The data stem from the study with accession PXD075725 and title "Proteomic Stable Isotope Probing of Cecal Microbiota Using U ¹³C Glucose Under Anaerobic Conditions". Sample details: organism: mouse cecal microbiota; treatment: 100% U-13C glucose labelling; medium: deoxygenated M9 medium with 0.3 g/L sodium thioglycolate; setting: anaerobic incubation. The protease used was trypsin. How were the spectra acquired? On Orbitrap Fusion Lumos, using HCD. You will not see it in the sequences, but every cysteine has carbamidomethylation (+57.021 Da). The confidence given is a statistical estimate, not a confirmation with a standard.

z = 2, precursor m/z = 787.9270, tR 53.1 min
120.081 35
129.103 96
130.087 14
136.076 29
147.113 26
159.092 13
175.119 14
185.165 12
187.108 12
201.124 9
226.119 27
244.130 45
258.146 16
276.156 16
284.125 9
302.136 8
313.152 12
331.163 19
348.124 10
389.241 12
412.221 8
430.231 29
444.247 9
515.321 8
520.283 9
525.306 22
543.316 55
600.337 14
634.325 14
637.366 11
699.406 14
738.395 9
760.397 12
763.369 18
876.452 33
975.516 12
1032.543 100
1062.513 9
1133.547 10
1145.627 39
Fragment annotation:
- 147.11: y(1)
- 276.16: y(2)
- 389.24: y(3)
- 520.28: y(4)
- 634.33: y(5)
- 763.37: y(6)
- 876.45: y(7)
- 975.52: y(8)
- 1032.54: y(9)
- 1145.63: y(10)
- 637.37: y(11)^2
- 738.40: y(13)^2
- 187.11: b(2)
- 302.14: b(3)
- 430.23: b(4)
- 543.32: b(5)
- 600.34: b(6)
- 699.41: b(7)
- 129.10: y(1)-18
- 130.09: y(1)-17
- 258.15: y(2)-18
- 284.13: b(3)-18
- 412.22: b(4)-18
- 525.31: b(5)-18
- 515.32: a(5)
- 244.13: int. DK
- 313.15: int. SDK-18
- 331.16: int. SDK
- 444.25: int. SDKI
Peptide call: VSDKIGVIENMLEK
Confidence: 0.99
Molecular formula: C68H119N17O23S | Theoretical neutral mass: 1573.8385 Da | Error: +0.6 ppm | Cleavages seen: 13 of 13 | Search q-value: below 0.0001 | Observed mass: 1573.839 Da | Residues the ladder does not order: none